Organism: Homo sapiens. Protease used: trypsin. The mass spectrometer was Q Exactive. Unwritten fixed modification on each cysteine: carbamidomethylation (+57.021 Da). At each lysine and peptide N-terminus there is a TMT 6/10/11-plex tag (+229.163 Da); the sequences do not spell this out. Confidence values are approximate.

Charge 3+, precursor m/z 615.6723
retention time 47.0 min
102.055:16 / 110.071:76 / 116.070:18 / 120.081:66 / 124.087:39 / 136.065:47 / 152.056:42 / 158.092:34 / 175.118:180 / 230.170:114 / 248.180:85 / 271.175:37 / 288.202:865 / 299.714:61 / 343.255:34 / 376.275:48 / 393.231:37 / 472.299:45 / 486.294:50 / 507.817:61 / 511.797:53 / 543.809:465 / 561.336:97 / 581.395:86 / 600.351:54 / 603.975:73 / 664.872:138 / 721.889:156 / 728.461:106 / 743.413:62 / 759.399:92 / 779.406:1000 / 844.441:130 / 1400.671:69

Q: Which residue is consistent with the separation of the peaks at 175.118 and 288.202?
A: For a gap of 113.084, the match is leucine or isoleucine (L/I), with residue mass 113.084.

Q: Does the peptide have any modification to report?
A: Modifications to report: none.

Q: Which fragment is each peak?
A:
- 175.118: y1
- 288.202: y2
- 759.399: y6
- 343.255: b1
- 299.714: b3^2+
- 486.294: b6^2+
- 543.809: b7^2+
- 600.351: b8^2+
- 664.872: b9^2+
- 721.889: b10^2+
- 779.406: b11^2+
- 158.092: y1-NH3
- 271.175: y2-NH3
- 581.395: b3-NH3
- 728.461: b4-NH3
- 102.055: immonium E
- 120.081: immonium F
- 230.170: tag ion

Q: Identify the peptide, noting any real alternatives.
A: LVRFPEDLENDIR - 99%

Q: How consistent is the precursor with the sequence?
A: Referenced to the computed m/z of 615.6738, the error is -2.4 ppm.

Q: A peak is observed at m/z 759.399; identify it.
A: Ion: y6. m/z: 759.399. Corresponds to the last 6 residues (LENDIR), charge 1+.

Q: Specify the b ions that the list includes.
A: b1, b3, b6, b7, b8, b9, b10 and b11.

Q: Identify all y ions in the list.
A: y1, y2 and y6.